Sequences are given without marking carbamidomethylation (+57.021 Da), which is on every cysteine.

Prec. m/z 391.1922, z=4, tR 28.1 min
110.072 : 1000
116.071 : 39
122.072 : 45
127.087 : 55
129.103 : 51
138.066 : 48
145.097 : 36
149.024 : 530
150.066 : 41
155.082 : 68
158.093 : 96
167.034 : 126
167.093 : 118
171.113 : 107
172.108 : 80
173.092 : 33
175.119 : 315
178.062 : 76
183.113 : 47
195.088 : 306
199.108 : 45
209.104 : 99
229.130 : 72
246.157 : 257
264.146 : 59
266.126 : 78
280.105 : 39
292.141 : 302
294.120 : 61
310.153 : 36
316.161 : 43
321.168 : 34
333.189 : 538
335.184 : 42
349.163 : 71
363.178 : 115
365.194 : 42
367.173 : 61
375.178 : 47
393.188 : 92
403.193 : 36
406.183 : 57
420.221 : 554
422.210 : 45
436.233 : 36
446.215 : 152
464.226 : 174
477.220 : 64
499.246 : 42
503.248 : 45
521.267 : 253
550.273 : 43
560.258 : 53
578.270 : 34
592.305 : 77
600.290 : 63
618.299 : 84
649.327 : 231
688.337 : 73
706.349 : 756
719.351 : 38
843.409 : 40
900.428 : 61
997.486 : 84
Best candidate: TPGHATPGHGGATSSAR
Posterior probability: 99%
Chemical formula: C63H100N24O23; Monoisotopic mass: 1560.7393 Da; Bond coverage: 14 of 16; Source protein: Splicing factor 3B subunit 1 (SF3B1, O75533); Protein positions: 273-289; Taxon: Homo sapiens; Residues the ladder does not order: T1-P2, G3-H4
Peak identities:
110.072  H immonium
127.087  internal PG-28
145.097  internal AT-28
155.082  internal PG
158.093  y(1)-17
167.093  internal GH-28
171.113  a(2)
173.092  internal AT
175.119  y(1)
195.088  internal GH
199.108  b(2)
209.104  internal HA
229.130  y(2)-17
246.157  y(2)
266.126  internal GHA
292.141  internal PGH
310.153  internal HAT
316.161  y(3)-17
333.189  y(3)
349.163  internal PGHG
363.178  internal PGHA
365.194  a(4)
367.173  internal GHAT
375.178  b(4)-18
393.188  b(4)
403.193  y(4)-17
406.183  internal PGHGG
420.221  y(4)
422.210  y(9)^2+
436.233  a(5)
446.215  b(5)-18
464.226  b(5)
477.220  internal PGHGGA
499.246  y(11)^2+
521.267  y(5)
592.305  y(6)
649.327  y(7)
688.337  y(8)-18
706.349  y(8)
719.351  b(8)
843.409  y(9)
900.428  y(10)
997.486  y(11)

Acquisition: Origin (species): Homo sapiens. The fragmentation method was HCD.